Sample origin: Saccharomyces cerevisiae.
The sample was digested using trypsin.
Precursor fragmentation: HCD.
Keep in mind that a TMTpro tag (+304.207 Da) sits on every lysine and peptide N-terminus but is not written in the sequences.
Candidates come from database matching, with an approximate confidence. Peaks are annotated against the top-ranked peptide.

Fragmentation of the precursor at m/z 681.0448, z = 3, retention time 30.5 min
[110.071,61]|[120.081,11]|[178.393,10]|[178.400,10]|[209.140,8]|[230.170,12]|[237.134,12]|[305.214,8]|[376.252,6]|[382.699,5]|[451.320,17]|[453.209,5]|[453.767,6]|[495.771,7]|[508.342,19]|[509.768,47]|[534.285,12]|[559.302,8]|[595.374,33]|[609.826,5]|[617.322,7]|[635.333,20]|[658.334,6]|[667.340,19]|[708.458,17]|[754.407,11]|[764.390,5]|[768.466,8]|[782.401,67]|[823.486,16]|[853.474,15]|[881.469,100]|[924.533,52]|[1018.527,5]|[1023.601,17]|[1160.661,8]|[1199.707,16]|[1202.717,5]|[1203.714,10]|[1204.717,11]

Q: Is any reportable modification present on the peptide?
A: No, none to report.

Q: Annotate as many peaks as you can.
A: y1+ +K 451.320, y2+ +G 508.342, y3+ +S 595.374, y4+ +L 708.458, y5+ +D 823.486, y6+ +T 924.533, y7+ +V 1023.601, y8+ +H 1160.661, b2+ +ND 534.285, b3+ +T 635.333, b4+ +F 782.401, b5+ +V 881.469, b6+ +H 1018.527, b6++ 509.768, b7++ +V 559.302, b8++ +T 609.826, b9++ +D 667.340, y6-H2O++ 453.767, b3-H2O+ 617.322, b4-H2O+ 764.390, b9-H2O++ 658.334, a4+ 754.407, a5+ 853.474, internal-VH-CO 209.140, internal-VH 237.134, internal-HVTD 453.209, imm(H) 110.071, imm(F) 120.081, tag ion 305.214

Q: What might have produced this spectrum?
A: NDTFVHVTDLSGK [99%]

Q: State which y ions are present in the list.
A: y1, y2, y3, y4, y5, y6, y7 and y8.

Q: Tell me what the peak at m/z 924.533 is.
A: m/z 924.533 is assigned as y6+, that is, the last 6 residues (TDLSGK), charge 1+.